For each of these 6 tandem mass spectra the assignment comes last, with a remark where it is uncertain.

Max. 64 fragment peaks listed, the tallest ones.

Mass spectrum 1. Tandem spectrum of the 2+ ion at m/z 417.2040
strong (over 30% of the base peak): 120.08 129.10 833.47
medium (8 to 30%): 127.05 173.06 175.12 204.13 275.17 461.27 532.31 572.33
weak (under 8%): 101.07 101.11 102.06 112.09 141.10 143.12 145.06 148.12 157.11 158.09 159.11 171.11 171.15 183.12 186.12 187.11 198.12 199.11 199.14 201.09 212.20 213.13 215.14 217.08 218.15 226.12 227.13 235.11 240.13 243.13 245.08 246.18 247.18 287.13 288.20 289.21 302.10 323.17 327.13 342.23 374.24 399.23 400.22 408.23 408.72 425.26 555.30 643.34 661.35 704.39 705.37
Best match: GDEASVAGK, 98%
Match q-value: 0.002
Annotation: y2 (204.13); y3 (275.17); y4 (374.24); y5 (461.27); y6 (532.31); y7 (661.35); b2 (173.06); b3 (302.10); y1-H2O (129.10); y2-H2O (186.12); y2-NH3 (187.11); y7-H2O (643.34); a2 (145.06); imm. K (101.11); imm. E (102.06)

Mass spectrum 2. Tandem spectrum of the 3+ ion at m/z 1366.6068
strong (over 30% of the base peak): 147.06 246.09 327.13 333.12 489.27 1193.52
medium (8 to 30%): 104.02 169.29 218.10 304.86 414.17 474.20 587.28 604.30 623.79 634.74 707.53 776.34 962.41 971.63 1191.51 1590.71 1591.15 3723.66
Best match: C[+71.0371]ASPNDFIFYNQLEGGNGSVVHSGDNLTGAGEGDDENVK, 60%
Annotation: y4 (489.27); y5 (604.30); y7 (776.34); y9 (962.41); y12 (1191.51); y16 (1590.71); b2 (246.09); b3 (333.12); a1 (147.06); a2 (218.10); internal-PND (327.13); internal-SPND (414.17); internal-PNDF (474.20); internal-PNDFI (587.28)

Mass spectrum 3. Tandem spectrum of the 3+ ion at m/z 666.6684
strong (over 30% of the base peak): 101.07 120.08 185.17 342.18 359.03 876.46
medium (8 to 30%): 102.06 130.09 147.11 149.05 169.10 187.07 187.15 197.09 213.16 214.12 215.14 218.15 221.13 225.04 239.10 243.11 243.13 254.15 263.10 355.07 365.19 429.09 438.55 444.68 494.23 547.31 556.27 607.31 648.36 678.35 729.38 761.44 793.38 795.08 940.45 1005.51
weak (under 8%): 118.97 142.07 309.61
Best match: VNQIGTLTETFDAIEM[Oxidation]AK via the M+1 peak, 90%
Annotation: y1 (147.11); y2 (218.15); y3 (365.19); y4 (494.23); y5 (607.31); y6 (678.35); y7 (793.38); y8 (940.45); b2 (214.12); b3 (342.18); y1-NH3 (130.09); y7-CH4SO (729.38); b2-NH3 (197.09); imm. Q (101.07); imm. E (102.06); imm. F (120.08)

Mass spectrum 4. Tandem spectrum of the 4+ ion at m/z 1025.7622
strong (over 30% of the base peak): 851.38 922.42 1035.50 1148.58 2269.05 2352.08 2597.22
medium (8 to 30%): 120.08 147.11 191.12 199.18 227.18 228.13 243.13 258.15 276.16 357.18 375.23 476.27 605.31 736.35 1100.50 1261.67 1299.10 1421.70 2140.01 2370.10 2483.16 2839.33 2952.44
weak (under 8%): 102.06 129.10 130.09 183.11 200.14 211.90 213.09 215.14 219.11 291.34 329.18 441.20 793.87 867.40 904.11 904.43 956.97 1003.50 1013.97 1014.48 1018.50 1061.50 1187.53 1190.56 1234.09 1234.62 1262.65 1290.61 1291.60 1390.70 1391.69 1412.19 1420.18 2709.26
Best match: AFSDDNITHVSGKVDPIDDIETINLELILADMETVEK, 99%
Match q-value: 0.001
Annotation: y1 (147.11); y2 (276.16); y3 (375.23); y4 (476.27); y5 (605.31); y6 (736.35); y7 (851.38); y8 (922.42); y9 (1035.50); y10 (1148.58); y11 (1261.67); y12 (1390.70); b2 (219.11); b10 (1100.50); b11 (1187.53); b15²⁺ (793.87); b19²⁺ (1013.97); b20 (2140.01); b21 (2269.05); b22 (2370.10); b23 (2483.16); b24 (2597.22); b25³⁺ (904.11); b26 (2839.33); b26²⁺ (1420.18); b27 (2952.44); y1-H2O (129.10); y1-NH3 (130.09); y2-H2O (258.15); b20-H2O²⁺ (1061.50); b22-H2O (2352.08); b24-NH3²⁺ (1290.61); a2 (191.12); internal-LI-CO (199.18); internal-NI-CO (200.14); internal-DP (213.09); internal-IT (215.14); internal-LI (227.18); internal-NI (228.13); internal-IE (243.13); internal-NIT (329.18); internal-NLE (357.18); internal-DPID (441.20); imm. E (102.06); imm. F (120.08); b19²⁺ iso1 (1014.48)

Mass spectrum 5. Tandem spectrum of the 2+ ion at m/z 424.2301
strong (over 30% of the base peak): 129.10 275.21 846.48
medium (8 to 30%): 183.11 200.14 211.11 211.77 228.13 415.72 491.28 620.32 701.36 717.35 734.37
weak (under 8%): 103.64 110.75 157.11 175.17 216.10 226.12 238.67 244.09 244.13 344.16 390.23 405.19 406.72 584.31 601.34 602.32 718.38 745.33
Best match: LNETDKK, 98%
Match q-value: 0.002
Annotation: y2 (275.21); y3 (390.23); y4 (491.28); y5 (620.32); y6 (734.37); b2 (228.13); b6 (701.36); y1-H2O (129.10); y5-H2O (602.32); y6-NH3 (717.35); b2-NH3 (211.11); a2 (200.14); p-NH3²⁺ (415.72)

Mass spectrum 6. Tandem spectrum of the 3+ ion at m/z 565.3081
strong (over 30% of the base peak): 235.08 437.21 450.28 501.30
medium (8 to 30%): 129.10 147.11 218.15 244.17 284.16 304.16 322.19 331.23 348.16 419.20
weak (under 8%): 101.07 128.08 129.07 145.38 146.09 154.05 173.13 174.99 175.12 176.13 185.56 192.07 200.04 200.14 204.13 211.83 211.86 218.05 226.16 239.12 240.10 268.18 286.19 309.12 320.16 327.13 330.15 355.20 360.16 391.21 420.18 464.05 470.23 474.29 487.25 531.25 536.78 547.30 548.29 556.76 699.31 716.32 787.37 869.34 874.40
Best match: not identified

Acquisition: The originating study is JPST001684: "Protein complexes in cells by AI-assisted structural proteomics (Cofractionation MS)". The biological source of the sample is Bacillus subtilis subsp. subtilis str. 168. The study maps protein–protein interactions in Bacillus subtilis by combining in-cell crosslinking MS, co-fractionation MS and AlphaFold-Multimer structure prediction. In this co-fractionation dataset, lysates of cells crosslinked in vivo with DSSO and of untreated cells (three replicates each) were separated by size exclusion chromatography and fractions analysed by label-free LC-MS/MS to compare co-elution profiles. The proteins underwent trypsin digestion. Instrument | Q Exactive.